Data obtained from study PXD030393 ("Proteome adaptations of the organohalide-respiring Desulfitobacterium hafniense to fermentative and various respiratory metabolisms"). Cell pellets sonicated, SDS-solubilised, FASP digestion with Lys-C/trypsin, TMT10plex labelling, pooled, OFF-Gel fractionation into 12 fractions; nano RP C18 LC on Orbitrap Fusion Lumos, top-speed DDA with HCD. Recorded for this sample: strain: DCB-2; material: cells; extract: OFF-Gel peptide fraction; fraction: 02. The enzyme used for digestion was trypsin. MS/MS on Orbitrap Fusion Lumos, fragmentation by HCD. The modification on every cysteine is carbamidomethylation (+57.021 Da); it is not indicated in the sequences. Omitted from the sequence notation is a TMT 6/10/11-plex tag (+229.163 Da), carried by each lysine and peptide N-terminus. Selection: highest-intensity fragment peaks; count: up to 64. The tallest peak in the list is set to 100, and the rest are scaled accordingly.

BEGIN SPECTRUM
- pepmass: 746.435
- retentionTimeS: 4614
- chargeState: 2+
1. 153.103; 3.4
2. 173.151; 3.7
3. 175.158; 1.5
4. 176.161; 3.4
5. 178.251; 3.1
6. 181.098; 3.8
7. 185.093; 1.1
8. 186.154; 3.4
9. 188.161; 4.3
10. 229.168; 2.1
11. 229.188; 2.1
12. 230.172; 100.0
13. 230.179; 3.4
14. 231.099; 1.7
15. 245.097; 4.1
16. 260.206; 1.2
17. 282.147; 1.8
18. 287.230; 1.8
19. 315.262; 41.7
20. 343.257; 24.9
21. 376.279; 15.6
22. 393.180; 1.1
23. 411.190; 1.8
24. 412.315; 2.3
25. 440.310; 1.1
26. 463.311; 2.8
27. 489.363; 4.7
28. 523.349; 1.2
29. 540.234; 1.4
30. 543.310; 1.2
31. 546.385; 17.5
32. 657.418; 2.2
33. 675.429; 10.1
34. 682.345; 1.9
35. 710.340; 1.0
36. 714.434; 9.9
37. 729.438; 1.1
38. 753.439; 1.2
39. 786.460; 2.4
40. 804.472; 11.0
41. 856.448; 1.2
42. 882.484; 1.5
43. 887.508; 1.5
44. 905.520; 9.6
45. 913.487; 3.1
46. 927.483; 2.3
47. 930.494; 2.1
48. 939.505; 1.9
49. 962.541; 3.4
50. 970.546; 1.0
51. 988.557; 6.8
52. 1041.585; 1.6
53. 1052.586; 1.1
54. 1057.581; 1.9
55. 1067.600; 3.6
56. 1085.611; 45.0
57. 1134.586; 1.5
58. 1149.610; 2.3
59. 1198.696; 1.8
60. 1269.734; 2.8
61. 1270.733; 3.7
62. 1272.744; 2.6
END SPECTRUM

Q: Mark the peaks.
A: 230.172 cleaved tag, 315.262 a1, 343.257 b1, 376.279 y1, 412.315 a2, 440.310 b2, 489.363 y2, 523.349 b3-CH4SO, 546.385 y3, 657.418 y4-H2O, 675.429 y4, 714.434 prec-CH4SO 2+, 753.439 b5-CH4SO, 786.460 y5-H2O, 804.472 y5, 882.484 b6-CH4SO, 887.508 y6-H2O, 905.520 y6, 939.505 b7-CH4SO, 988.557 y7-CH4SO, 1052.586 b8-CH4SO, 1085.611 y8-CH4SO, 1149.610 y8

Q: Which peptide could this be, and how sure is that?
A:
1) IPM(ox)TEEGLK (confident)

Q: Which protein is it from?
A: Probable transaldolase (tal, B8FZ81), residues 84 to 92.

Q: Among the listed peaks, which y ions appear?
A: y1, y2, y3, y4, y5, y6 and y8.